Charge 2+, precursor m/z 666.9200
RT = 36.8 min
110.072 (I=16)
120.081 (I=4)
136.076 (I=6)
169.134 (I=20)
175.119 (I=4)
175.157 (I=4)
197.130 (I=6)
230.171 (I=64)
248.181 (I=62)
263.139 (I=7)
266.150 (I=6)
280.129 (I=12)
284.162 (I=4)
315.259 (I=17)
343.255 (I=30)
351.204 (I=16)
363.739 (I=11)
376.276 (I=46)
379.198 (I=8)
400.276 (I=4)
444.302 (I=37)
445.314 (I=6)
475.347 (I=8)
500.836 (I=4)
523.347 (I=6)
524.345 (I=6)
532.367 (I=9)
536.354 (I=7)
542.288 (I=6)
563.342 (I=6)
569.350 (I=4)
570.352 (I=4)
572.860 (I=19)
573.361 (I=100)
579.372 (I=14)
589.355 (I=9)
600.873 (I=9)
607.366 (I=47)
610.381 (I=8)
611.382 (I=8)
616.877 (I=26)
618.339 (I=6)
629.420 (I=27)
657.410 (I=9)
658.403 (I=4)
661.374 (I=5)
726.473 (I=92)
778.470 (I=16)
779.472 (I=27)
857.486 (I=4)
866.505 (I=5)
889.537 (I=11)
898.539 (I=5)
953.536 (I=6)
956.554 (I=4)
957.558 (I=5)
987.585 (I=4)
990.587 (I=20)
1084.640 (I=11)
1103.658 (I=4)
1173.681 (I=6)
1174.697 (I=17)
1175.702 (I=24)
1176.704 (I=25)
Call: (+229.16)-ITYPPGVK(+229.16)
Confidence: 99%
Mods: a TMT 6/10/11-plex tag on the N-terminus and a TMT 6/10/11-plex tag on K8
Elemental formula: C58[13C]8H107N11[15N]2O15
Theoretical neutral mass: 1331.8219 Da
Intensity explained: 46%
Observed mass: 1331.825 Da
What each peak is:
376.276 → y(1)
475.347 → y(2)
532.367 → y(3)
629.420 → y(4)
726.473 → y(5)
363.739 → y(5)^2+
889.537 → y(6)
990.587 → y(7)
343.255 → b(1)
444.302 → b(2)
607.366 → b(3)
957.558 → b(7)
589.355 → b(3)-H2O
315.259 → a(1)
579.372 → a(3)
658.403 → p-NH3^2+
351.204 → internal PPGV
136.076 → imm Y
230.171 → whole tag

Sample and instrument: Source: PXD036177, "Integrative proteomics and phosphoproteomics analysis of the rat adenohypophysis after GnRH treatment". Species: Rattus norvegicus. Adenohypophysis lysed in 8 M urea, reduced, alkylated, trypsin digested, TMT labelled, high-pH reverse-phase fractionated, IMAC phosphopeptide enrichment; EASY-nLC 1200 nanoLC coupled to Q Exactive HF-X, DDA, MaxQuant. Experimental condition: material: adenohypophysis; multiplexed conditions: negative control and GnRH (gonadorelin) treated. The digest was prepared with trypsin. Fragmentation was carried out by HCD.